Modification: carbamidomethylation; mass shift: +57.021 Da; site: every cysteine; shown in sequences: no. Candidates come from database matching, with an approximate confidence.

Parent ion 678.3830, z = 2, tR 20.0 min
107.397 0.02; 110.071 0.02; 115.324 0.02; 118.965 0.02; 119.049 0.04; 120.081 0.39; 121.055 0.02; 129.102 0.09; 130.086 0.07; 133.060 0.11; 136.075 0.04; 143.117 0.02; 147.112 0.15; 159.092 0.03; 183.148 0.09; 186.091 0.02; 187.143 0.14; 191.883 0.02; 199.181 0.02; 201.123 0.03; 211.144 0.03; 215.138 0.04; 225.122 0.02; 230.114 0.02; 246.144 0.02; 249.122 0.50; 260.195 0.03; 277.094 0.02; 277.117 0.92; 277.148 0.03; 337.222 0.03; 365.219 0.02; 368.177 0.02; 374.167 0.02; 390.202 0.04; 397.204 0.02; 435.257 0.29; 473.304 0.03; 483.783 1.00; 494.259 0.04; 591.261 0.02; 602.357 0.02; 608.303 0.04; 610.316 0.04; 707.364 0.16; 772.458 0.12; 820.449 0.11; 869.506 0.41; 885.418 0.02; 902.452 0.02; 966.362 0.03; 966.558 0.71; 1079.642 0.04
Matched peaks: 147.112 y1 +K | 260.195 y2 +L | 473.304 y4 +NV | 772.458 y7 +GIE | 869.506 y8 +P | 435.257 y8 2+ | 966.558 y9 +P | 483.783 y9 2+ | 1079.642 y10 +L | 277.117 b2 +FE | 390.202 b3 +L | 129.102 y1-H2O | 130.086 y1-NH3 | 249.122 a2 | 183.148 int. LP-CO | 211.144 int. LP | 365.219 int. LPPG | 397.204 int. PGIE | 494.259 int. PPGIE | 608.303 int. PPGIEN | 610.316 int. PGIENV | 120.081 imm. F
Top candidate: FELPPGIENVLK - 0.99
PTMs: none
Precursor error: +1.3 ppm
Explained intensity: 81%
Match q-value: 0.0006
Protein: Myosin-I heavy chain (myoI, Q9U1M8)
Residues: 954-965
Protein's organism: Dictyostelium discoideum

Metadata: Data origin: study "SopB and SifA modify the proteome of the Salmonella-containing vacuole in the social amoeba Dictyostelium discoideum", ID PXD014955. The study's record names Dictyostelium discoideum and Salmonella enterica subsp. enterica serovar Typhimurium str. 14028S. Vacuole-enriched fractions run on NuPAGE 4-12% gel, each lane cut into 10 slices, reduced, alkylated, in-gel trypsin digestion, C18 desalting; nano-LC (EASY-nLC 1000, 15 cm C18, 30 min gradient) on Q Exactive Plus, DDA top-10 HCD. Sample details: fraction: gel slice 2. Digestion of the proteins employed trypsin. Spectra were acquired by HCD fragmentation.